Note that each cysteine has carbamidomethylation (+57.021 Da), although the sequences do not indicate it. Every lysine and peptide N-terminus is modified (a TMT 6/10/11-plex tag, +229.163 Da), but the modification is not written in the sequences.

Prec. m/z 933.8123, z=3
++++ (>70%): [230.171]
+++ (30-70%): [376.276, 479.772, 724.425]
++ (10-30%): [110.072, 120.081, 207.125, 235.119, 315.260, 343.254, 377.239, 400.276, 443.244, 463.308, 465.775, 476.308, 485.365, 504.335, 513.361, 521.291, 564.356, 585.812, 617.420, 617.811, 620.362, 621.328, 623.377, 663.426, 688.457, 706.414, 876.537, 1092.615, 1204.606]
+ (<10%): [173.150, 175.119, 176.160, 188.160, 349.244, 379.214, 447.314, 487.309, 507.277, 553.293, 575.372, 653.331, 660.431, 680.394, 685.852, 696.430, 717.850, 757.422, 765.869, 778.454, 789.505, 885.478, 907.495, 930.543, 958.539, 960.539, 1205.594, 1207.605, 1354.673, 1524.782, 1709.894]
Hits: {"FVFTPHM[+15.9949]EAECLSESTALQK": 0.99}
Formula: C118[13C]8H197N27[15N]2O38S2
Error: +4.5 ppm
Matched intensity: 59%
Cleavages seen: 16 of 19
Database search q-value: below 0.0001
Measured neutral mass: 2798.415 Da
Residues whose order the peaks leave open: P5-H6, C11-L12, S13-E14
Interpreted peaks: 110.072 [imm H]; 120.081 [imm F]; 207.125 [int PH-CO]; 230.171 [intact tag]; 235.119 [int PH]; 349.244 [a1]; 376.276 [y1]; 377.239 [b1]; 476.308 [b2]; 479.772 [b6^2]; 487.309 [y2-NH3]; 504.335 [y2]; 553.293 [b7^2]; 617.420 [y3]; 617.811 [b8^2]; 623.377 [b3]; 653.331 [b9^2]; 688.457 [y4]; 696.430 [a4]; 706.414 [b4-H2O]; 717.850 [b10^2]; 724.425 [b4]; 789.505 [y5]; 876.537 [y6]; 930.543 [a6]; 958.539 [b6]; 1092.615 [y8]
Likely interfering peptide: IGIFGQDEDVTSK (2+), giving 400.276 [b2]; 463.308 [y2]; 513.361 [b3]; 564.356 [y3]; 660.431 [b4]; 663.426 [y4]; 778.454 [y5]; 907.495 [y6]; 960.539 [b7]; 1204.606 [b9]; 1207.605 [y9]; 1354.673 [y10]; 1524.782 [y12]

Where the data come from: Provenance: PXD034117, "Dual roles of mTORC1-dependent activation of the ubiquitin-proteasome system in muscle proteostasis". The sample under study is from Mus musculus. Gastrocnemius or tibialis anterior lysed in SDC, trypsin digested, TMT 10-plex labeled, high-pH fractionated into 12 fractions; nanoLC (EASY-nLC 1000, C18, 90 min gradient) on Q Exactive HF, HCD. Sample conditions: material: skeletal muscle. The proteins underwent trypsin digestion. Data were collected on Q Exactive HF.